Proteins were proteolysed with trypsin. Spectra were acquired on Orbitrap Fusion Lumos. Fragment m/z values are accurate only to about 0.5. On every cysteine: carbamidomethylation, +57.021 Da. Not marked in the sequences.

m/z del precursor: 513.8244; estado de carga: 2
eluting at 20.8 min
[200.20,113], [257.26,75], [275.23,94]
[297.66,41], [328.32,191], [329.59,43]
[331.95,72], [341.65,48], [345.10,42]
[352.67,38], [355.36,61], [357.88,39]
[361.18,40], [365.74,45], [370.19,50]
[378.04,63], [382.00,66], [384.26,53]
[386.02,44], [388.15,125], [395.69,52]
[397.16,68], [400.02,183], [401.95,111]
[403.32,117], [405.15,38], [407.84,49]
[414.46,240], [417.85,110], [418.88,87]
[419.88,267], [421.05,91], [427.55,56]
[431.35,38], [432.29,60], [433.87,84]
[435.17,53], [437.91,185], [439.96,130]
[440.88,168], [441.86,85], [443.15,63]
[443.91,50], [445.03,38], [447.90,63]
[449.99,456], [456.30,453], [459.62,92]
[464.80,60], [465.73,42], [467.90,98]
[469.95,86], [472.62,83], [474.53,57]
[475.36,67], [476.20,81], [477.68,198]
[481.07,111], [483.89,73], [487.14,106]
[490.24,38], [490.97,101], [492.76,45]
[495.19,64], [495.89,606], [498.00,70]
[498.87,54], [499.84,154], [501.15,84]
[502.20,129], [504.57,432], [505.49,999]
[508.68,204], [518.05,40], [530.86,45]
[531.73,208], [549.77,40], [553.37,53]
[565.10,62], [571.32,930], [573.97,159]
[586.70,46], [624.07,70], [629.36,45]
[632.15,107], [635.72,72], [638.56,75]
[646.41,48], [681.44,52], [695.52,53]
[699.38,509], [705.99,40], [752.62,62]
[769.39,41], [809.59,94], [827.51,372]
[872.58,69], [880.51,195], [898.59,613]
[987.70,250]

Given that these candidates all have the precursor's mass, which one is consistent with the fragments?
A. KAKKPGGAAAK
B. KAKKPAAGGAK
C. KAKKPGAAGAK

Which one? B, KAKKPAAGGAK. b and y ions matched: 16 for A, 21 for B and 19 for C.

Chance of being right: 0.99
Peak assignments: 275.23: y3, 403.32: y5, 571.32: y7, 699.38: y8, 827.51: y9, 414.46: y9^2+, 898.59: y10, 449.99: y10^2+, 200.20: b2, 328.32: b3, 456.30: b4, 553.37: b5, 695.52: b7, 752.62: b8, 809.59: b9, 880.51: b10, 257.26: y3-H2O, 681.44: y8-H2O, 504.57: parent-H2O^2+